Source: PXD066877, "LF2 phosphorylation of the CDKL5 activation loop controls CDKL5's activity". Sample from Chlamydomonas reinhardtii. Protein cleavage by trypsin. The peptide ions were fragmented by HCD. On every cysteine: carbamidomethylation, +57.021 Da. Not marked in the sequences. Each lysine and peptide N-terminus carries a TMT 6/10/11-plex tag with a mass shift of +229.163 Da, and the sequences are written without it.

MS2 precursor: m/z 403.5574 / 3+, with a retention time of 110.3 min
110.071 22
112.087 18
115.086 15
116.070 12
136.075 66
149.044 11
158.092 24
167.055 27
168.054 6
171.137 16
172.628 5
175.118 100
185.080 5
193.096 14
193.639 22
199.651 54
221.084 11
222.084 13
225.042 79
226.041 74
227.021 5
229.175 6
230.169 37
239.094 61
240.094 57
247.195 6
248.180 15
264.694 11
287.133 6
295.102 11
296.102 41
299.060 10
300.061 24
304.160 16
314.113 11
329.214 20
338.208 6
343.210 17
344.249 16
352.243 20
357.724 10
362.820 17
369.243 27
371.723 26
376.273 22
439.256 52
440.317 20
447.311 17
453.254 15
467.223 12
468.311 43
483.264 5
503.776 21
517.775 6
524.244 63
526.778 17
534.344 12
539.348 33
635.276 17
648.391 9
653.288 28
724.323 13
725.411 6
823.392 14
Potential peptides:
* RVAEGYER (99%)
Elemental formula: C49[13C]4H86N15[15N]O16; Calculated monoisotopic mass: 1207.6512 Da; Mass error: -0.7 ppm; Matched intensity: 39%; Bond coverage: 7 of 7; Neutral mass: 1207.650 Da; Residues whose order the peaks leave open: none
Peak labels:
- y1, 175.118
- Imm-Y, 136.075
- y4, 524.244
- b2-NH3, 468.311
- cleaved tag, 230.169
- b3-NH3, 539.348
- y5, 653.288
- b5^2, 371.723
- y1-NH3, 158.092
- b1^2, 193.639
- Imm-R-NH3, 112.087
- y5-H2O, 635.276
- b4^2, 343.210
- y2, 304.160
- b6^2, 453.254
- y7, 823.392
- y6, 724.323
- y3, 467.223
- b5-NH3, 725.411
- b7^2, 517.775
- y2-NH3, 287.133